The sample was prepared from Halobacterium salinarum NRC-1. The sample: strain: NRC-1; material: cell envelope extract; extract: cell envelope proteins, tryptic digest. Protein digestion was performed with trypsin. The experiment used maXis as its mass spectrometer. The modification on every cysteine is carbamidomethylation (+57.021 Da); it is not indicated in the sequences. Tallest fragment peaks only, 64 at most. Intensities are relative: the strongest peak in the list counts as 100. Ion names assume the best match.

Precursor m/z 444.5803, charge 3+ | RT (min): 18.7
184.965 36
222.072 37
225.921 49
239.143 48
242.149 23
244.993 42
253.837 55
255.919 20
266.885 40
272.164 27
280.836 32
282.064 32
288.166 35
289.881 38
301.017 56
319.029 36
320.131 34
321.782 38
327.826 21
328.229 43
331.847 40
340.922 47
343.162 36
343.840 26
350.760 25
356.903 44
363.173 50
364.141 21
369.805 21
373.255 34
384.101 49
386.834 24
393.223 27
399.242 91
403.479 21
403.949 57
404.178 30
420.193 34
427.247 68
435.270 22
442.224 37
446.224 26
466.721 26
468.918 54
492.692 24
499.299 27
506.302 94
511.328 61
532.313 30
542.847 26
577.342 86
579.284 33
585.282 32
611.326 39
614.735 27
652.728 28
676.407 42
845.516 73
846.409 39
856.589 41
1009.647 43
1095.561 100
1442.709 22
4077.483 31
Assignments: 435.270 y3; 506.302 y4; 577.342 y5; 676.407 y6; 585.282 b6
Best candidate: SSLAEPAVAAFLR (90%)
Modified residues: none | Calculated monoisotopic mass: 1330.7245 Da | Precursor error: -4.1 ppm | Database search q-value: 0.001